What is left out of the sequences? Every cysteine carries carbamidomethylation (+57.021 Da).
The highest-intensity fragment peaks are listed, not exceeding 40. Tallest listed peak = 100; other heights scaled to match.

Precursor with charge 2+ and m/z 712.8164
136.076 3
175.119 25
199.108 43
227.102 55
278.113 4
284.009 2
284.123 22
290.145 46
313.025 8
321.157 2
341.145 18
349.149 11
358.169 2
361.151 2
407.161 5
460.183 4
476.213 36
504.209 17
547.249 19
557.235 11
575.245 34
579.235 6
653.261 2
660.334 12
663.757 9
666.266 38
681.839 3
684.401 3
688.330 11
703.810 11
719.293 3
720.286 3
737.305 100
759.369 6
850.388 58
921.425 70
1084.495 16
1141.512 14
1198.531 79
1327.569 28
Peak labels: {"175.119": "y1 +R", "290.145": "y2 +D", "579.235": "y5 +SSD", "666.266": "y6 +S", "737.305": "y7 +A", "850.388": "y8 +I", "921.425": "y9 +A", "1084.495": "y10 +Y", "1141.512": "y11 +G", "1198.531": "y12 +G", "1327.569": "y13 +E", "227.102": "b2 +PE", "284.123": "b3 +G", "341.145": "b4 +G", "504.209": "b5 +Y", "575.245": "b6 +A", "688.330": "b7 +I", "759.369": "b8 +A", "719.293": "y7-H2O", "557.235": "b6-H2O", "199.108": "a2", "476.213": "a5", "547.249": "a6", "660.334": "a7", "703.810": "p-H2O 2+", "278.113": "int GGY", "349.149": "int GGYA", "136.076": "immonium Y"}
Putative IDs:
1) PEGGYAIASSSDDR 0.99
Mods: none
Formula: C58H89N17O25
Monoisotopic mass: 1423.6216 Da
Mass error: -2.3 ppm
Bond coverage: 11 of 13
Order taken from the database: S10-D12

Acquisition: Species of origin: Homo sapiens. The fragmentation method was HCD.